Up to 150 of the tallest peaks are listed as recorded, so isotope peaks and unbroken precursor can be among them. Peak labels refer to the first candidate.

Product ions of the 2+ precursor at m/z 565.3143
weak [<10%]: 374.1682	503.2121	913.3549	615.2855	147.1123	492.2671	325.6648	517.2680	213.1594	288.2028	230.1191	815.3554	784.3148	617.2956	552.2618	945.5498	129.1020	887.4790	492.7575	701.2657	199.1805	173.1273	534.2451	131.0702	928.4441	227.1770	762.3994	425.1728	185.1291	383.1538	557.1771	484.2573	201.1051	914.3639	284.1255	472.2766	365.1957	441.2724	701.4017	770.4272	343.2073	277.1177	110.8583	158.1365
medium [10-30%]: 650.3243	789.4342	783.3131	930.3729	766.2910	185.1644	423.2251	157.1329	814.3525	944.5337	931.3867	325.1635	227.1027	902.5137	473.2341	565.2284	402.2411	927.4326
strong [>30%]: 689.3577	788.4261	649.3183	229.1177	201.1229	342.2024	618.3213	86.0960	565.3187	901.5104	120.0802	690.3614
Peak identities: 517.2680 = y5 | 618.3213 = y6 | 689.3577 = y7 | 788.4261 = y8 | 901.5104 = y9 | 229.1177 = b2 | 342.2024 = b3 | 441.2724 = b4 | 201.1229 = a2 | 185.1644 = LV-CO internal | 199.1805 = IL-CO internal | 213.1594 = LV internal | 227.1770 = IL internal | 86.0960 = Imm-L/I | 230.1191 = b2 13C | 343.2073 = b3 13C | 690.3614 = y7 13C | 789.4342 = y8 13C | 902.5137 = y9 13C
Proposed sequence: DILVATDVAGR (99%)
Mods: none | Chemical formula: C48H84N14O17 | Calculated monoisotopic mass: 1128.6139 Da | Mass error: +0.1 ppm | Bond coverage: 5 of 10 | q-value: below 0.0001 | Source protein: Probable ATP-dependent RNA helicase DDX23 (DDX23, Q9BUQ8) | Position in protein: 716-726 | Species: Homo sapiens | Stretches of unproven order: D1-I2, D7-R11
Probable co-eluting peptide: QVHC(cam)EEFIPEFEK, 3+, precursor 564.60. Ions: 147.1123 = y1 | 365.1957 = b3 | 423.2251 = y3 | 649.3183 = y5 | 762.3994 = y6 | 783.3131 = b6 | 930.3729 = b7

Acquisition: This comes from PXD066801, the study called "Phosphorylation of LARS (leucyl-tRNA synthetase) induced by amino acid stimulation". This sample is of Homo sapiens origin. The study asks which post-translational modifications leucyl-tRNA synthetase (LARS) acquires when cells are stimulated with amino acids, linked to its lysosomal, mTORC1-activating role. FLAG-tagged LARS expressed in HEK293T cells was affinity-purified after 24 h amino acid starvation or after 1 h amino acid restimulation, and the LARS gel band was analysed for phosphorylation. The sample: strain: HEK293T; material: cells; genotype: overexpression of FLAG-tagged LARS; extract: anti-FLAG affinity purification, in-gel digest of LARS band. Digestion was done with trypsin. Instrument of acquisition: Orbitrap Eclipse.